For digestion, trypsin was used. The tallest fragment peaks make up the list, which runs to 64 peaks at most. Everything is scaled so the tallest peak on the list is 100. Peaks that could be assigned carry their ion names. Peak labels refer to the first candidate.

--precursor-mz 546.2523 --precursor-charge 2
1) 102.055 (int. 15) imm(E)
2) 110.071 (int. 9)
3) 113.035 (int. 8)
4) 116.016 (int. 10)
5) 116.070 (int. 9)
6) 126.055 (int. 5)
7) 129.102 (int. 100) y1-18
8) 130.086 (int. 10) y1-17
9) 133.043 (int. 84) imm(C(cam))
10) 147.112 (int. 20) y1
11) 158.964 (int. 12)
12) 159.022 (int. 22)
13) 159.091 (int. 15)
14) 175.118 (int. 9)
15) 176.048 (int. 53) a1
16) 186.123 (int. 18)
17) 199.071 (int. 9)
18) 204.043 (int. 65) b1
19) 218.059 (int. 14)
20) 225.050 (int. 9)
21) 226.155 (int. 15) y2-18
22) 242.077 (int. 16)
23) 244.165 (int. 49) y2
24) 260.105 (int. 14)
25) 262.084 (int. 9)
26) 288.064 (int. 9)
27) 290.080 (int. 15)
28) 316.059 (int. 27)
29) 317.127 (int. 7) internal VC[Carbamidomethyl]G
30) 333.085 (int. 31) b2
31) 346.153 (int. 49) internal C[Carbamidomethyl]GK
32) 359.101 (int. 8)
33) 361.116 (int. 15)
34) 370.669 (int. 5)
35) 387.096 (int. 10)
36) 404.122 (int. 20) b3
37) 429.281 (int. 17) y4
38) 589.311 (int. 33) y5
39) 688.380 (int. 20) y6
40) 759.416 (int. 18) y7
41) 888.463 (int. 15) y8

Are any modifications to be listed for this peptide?
Yes, the peptide has carbamylation on the N-terminus, carbamidomethylation on C1 and carbamidomethylation on C5.

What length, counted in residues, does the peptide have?
It has 9 residues.

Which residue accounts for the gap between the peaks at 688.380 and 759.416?
That is a gap of 71.036, so it matches alanine (A) (residue mass 71.037).

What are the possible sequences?
1. [Carbamyl]-C[Carbamidomethyl]EAVC[Carbamidomethyl]GKPK | 0.90